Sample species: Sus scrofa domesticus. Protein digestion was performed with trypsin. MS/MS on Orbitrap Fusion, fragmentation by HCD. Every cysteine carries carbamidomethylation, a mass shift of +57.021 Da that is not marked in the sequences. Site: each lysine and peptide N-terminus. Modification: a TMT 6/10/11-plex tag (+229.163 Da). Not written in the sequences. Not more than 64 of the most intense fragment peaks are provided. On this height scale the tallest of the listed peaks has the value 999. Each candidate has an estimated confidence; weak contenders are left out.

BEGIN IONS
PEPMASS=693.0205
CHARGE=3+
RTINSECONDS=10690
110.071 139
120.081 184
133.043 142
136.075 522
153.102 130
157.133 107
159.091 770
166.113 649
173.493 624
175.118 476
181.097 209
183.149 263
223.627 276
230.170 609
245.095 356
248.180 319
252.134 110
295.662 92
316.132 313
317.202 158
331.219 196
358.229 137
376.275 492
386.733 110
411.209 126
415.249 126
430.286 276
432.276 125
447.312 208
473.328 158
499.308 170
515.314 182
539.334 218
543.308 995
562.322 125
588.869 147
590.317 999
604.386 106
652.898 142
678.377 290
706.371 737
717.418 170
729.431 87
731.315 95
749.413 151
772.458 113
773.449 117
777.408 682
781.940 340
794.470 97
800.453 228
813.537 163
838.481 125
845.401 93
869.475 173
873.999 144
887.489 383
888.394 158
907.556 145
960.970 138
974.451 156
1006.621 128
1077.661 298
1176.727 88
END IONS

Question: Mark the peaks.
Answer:
- y1 +R, 175.12
- y2 +R, 331.22
- y2^2, 166.11
- y3^2 +D, 223.63
- b1 +S, 317.20
- b2 +L, 430.29
- b3 +C, 590.32
- b5 +PI, 800.45
- b6 +S, 887.49
- y7-NH3, 888.39
- b6-H2O, 869.48
- a3, 562.32
- a5, 772.46
- C(cam) immonium, 133.04
- W immonium, 159.09
- whole tag, 230.17

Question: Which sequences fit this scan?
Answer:
1) SLCPISWVSAWDDRR - 99%

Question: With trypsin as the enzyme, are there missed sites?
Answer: The number of missed sites is 1: after R14.

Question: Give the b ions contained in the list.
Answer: b1, b2, b3, b5 and b6.

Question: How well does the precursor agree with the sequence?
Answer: From the calculated m/z, 693.0211, an error of -0.8 ppm follows.

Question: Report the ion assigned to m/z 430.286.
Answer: At m/z 430.286 the ion is b2, which denotes the first 2 residues (SL), charge 1+.